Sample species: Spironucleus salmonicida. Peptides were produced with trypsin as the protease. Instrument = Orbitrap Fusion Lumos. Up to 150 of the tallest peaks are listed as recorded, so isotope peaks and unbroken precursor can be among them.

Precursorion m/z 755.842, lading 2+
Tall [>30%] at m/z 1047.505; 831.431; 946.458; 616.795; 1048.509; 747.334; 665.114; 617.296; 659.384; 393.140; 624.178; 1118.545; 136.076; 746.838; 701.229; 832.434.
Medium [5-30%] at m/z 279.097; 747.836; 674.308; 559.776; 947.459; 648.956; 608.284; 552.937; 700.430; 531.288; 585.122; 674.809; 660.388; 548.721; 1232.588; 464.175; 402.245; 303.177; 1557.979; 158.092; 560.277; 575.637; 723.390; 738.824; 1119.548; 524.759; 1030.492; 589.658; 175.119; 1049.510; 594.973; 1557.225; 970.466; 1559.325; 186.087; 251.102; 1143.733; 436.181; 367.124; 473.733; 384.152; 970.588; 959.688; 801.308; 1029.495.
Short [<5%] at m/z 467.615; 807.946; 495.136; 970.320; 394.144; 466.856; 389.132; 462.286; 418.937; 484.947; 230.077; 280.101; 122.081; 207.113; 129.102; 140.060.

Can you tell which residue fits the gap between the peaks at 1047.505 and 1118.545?
The peaks are 71.040 apart, matching alanine (A) with residue mass 71.037.

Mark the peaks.
y9 1047.505
y7 831.431
y8 946.458
y11 2+ 616.795
y9 isotope 1048.509
p-NH3 2+ 747.334
y11 2+ isotope 617.296
y5 659.384
b3 393.140
y10 1118.545
imm Y 136.076
p-H2O 2+ 746.838
y7 isotope 832.434
b2 279.097
p-NH3 2+ isotope 747.836
y12 2+ 674.308
y10 2+ 559.776
y8 isotope 947.459
y11-NH3 2+ 608.284
y4 531.288
y12 2+ isotope 674.809
y5 isotope 660.388
y11 1232.588
b4 464.175
y3 402.245
y2 303.177
y1-NH3 158.092
y10 2+ isotope 560.277
y10 isotope 1119.548
y1 175.119
y9 2nd isotope 1049.510
int NA 186.087
a2 251.102
a4 436.181
y8 2+ 473.733
y9-H2O 1029.495
b3 isotope 394.144
int TDGD 389.132
int DN 230.077
b2 isotope 280.101

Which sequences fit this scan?
YDNATDGDKEVQR
ID confidence: very strong

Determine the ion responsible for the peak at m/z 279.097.
m/z 279.097 is labelled b2, which refers to the first 2 residues (YD), charge 1+.

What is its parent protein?
26S protease regulatory subunit 6B (SS50377_14963, V6LML0), residues 240 to 252.

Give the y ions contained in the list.
y1, y2, y3, y4, y5, y7, y8, y9, y10, y11 and y12.

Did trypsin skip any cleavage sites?
Number missed: 1, directly after K9.